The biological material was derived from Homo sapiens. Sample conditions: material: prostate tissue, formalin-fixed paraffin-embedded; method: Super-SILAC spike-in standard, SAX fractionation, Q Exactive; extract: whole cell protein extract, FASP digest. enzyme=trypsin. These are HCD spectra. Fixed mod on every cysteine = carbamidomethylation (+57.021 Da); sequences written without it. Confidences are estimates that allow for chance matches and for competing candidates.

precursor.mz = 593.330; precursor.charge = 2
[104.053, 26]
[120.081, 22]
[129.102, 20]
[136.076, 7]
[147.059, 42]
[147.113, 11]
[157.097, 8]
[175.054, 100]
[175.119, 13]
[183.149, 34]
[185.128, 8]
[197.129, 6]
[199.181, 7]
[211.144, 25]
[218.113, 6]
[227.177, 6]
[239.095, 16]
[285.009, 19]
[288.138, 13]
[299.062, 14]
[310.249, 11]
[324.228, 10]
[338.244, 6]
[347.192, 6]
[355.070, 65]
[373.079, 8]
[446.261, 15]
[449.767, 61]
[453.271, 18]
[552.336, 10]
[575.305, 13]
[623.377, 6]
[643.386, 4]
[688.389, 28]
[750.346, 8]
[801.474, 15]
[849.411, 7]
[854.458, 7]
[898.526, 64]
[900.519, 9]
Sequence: [Carbamyl]-MLPLLEVAEK (prob. 0.99)
PTMs: carbamylation on the N-terminus | Formula: C53H92N12O16S | Bond coverage: 8 of 9 | Observed mass: 1184.645 Da
Peak identities: 147.113 -> y1; 347.192 -> y3; 446.261 -> y4; 575.305 -> y5; 688.389 -> y6; 801.474 -> y7; 898.526 -> y8; 449.767 -> y8++; 175.054 -> b1; 288.138 -> b2; 129.102 -> y1-H2O; 147.059 -> a1; 183.149 -> internal LP-CO; 199.181 -> internal LL-CO; 211.144 -> internal LP; 227.177 -> internal LL; 324.228 -> internal LPL; 453.271 -> internal PLLE; 552.336 -> internal PLLEV; 623.377 -> internal PLLEVA; 104.053 -> Imm-M